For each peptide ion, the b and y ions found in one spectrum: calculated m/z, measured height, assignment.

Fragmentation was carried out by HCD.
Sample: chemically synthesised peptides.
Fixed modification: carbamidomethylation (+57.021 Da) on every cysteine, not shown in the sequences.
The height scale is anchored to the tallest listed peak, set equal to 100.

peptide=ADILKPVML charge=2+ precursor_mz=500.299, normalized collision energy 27
	(737.456, 100) b7
	(700.443, 79) y6
	(868.496, 75) b8
	(132.102, 72) y1
	(587.359, 59) y5
	(300.155, 42) b3
	(459.264, 39) y4
	(263.142, 38) y2
	(813.527, 30) y7
	(187.071, 21) b2
	(413.239, 19) b4
	(407.267, 15) y7 2+
	(928.554, 8) y8
	(541.334, 6) b5
	(638.387, 3) b6

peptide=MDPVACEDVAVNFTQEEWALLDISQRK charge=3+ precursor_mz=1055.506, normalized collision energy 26
	(1361.661, 100) y23 2+
	(1326.142, 71) y22 2+
	(1074.558, 57) y18 2+
	(1246.127, 40) y21 2+
	(514.233, 38) b5
	(989.505, 34) y16 2+
	(1181.605, 32) y20 2+
	(1039.039, 30) y17 2+
	(344.127, 27) b3
	(443.196, 23) b4
	(247.075, 19) b2
	(631.389, 18) y5
	(1124.092, 17) y19 2+
	(746.416, 16) y6
	(674.264, 15) b6
	(972.584, 15) y8
	(518.305, 13) y4
	(1017.402, 13) b9
	(859.500, 12) y7
	(1043.621, 11) y9
	(1459.721, 9) y25 2+
	(1229.700, 9) y10
	(858.949, 8) y14 2+
	(1411.195, 8) y24 2+
	(615.354, 8) y10 2+
	(803.306, 7) b7
	(147.113, 6) y1
	(918.333, 6) b8
	(1358.743, 5) y11
	(486.795, 5) y8 2+
	(1716.891, 5) y14
	(1615.844, 4) y13
	(1088.439, 4) b10
	(1978.003, 3) y16
	(932.484, 3) y15 2+

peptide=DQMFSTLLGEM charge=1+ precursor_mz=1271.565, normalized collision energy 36
	(244.093, 100) b2
	(375.133, 90) b3
	(522.202, 49) b4
	(823.365, 9) b7
	(710.281, 7) b6
	(609.234, 6) b5
	(336.122, 4) y3
	(150.058, 4) y1
	(936.450, 3) b8
	(663.338, 2) y6
	(993.471, 1) b9

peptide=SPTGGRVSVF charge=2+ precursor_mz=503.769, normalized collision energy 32
	(822.447, 100) y8
	(721.399, 65) y7
	(460.253, 38) y9 2+
	(166.086, 29) y1
	(185.092, 25) b2
	(742.384, 13) b8
	(841.453, 12) b9
	(664.378, 10) y6
	(371.696, 7) b8 2+
	(286.140, 5) b3
	(919.500, 4) y9
	(265.155, 4) y2
	(328.180, 4) b7 2+
	(655.352, 3) b7
	(421.230, 2) b9 2+
	(607.356, 1) y5
	(411.727, 1) y8 2+
	(343.161, 1) b4

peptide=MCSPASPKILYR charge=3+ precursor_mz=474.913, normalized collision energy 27
	(566.330, 100) y10 2+
	(646.345, 71) y11 2+
	(522.814, 52) y9 2+
	(292.078, 15) b2
	(789.498, 15) y6
	(1044.620, 9) y9
	(438.769, 8) y7 2+
	(451.266, 7) y3
	(564.350, 7) y4
	(876.530, 7) y7
	(947.567, 5) y8
	(395.253, 5) y6 2+
	(175.119, 4) y1
	(338.182, 3) y2
	(379.110, 2) b3
	(692.445, 2) y5
	(634.232, 1) b6

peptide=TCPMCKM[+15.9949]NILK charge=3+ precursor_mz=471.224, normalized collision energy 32
	(575.793, 100) y9 2+
	(262.086, 60) b2
	(147.113, 46) y1
	(260.197, 28) y2
	(527.266, 24) y8 2+
	(922.485, 23) y7
	(461.746, 15) y7 2+
	(1053.525, 12) y8
	(634.359, 10) y5
	(762.454, 9) y6
	(487.324, 8) y4
	(778.304, 7) b6
	(655.808, 6) y10 2+
	(389.656, 4) b6 2+
	(373.281, 3) y3
	(381.731, 2) y6 2+
	(520.195, 1) b8 2+
	(244.166, 1) y4 2+
	(359.138, 1) b3
	(490.179, 1) b4
	(187.144, 1) y3 2+

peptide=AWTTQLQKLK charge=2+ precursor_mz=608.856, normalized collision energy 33
	(959.588, 100) y8
	(258.124, 98) b2
	(858.541, 44) y7
	(480.298, 36) y8 2+
	(147.113, 28) y1
	(629.434, 26) y5
	(573.338, 24) y9 2+
	(388.292, 22) y3
	(757.493, 22) y6
	(260.197, 18) y2
	(516.350, 17) y4
	(359.171, 14) b3
	(429.774, 9) y7 2+
	(1070.599, 8) b9
	(701.362, 5) b6
	(588.278, 3) b5
	(379.250, 2) y6 2+
	(829.420, 2) b7
	(1145.668, 2) y9
	(460.219, 1) b4

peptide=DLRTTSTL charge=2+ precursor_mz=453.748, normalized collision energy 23
	(775.394, 100) b7
	(674.347, 75) b6
	(132.102, 75) y1
	(233.150, 45) y2
	(587.315, 26) b5
	(678.378, 15) y6
	(229.118, 7) b2
	(421.229, 7) y4

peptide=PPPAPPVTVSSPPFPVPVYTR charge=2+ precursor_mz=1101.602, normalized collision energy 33
	(1053.075, 100) y20 2+
	(920.504, 77) y17 2+
	(363.203, 52) b4
	(1172.646, 38) y10
	(195.113, 20) b2
	(1840.000, 20) y17
	(1346.710, 18) y12
	(635.351, 15) y5
	(1259.678, 12) y11
	(1445.779, 10) y13
	(831.472, 10) y7
	(1546.826, 10) y14
	(1742.948, 10) y16
	(175.119, 9) y1
	(1004.549, 7) y19 2+
	(1075.594, 6) y9
	(460.255, 6) b5
	(586.827, 4) y10 2+
	(538.298, 4) y4
	(656.377, 4) b7

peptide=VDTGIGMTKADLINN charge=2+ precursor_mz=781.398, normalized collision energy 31
	(1076.541, 100) y10
	(1202.609, 78) b12
	(247.104, 75) y2
	(373.172, 65) b4
	(215.103, 63) b2
	(1089.525, 52) b11
	(486.256, 43) b5
	(888.479, 32) y8
	(1315.693, 28) b13
	(133.061, 25) y1
	(316.150, 22) b3
	(543.277, 17) b6
	(360.188, 16) y3
	(974.498, 15) b10
	(674.318, 14) b7
	(787.431, 13) y7
	(545.266, 12) b11 2+
	(775.365, 12) b8
	(1019.519, 12) y9
	(1189.625, 11) y11
	(1246.646, 11) y12
	(601.808, 10) b12 2+
	(903.460, 7) b9

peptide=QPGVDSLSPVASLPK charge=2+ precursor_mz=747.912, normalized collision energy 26
	(798.472, 100) y8
	(244.166, 90) y2
	(1113.615, 82) y11
	(711.440, 66) y7
	(998.588, 54) y10
	(911.556, 29) y9
	(1269.705, 19) y13
	(683.882, 17) y14 2+
	(444.282, 16) y4
	(515.319, 12) y5
	(357.250, 11) y3
	(147.113, 7) y1
	(382.208, 4) b4

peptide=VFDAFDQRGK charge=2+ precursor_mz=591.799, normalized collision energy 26
	(936.453, 100) y8
	(542.265, 66) y9 2+
	(468.730, 48) y8 2+
	(488.294, 40) y4
	(362.171, 38) b3
	(750.389, 37) y6
	(821.426, 35) y7
	(247.144, 35) b2
	(603.321, 32) y5
	(411.217, 23) y7 2+
	(433.208, 17) b4
	(1083.522, 10) y9
	(695.304, 9) b6
	(147.113, 8) y1
	(360.235, 4) y3
	(375.698, 4) y6 2+
	(1036.485, 2) b9
	(580.277, 2) b5
	(204.134, 2) y2
	(979.463, 2) b8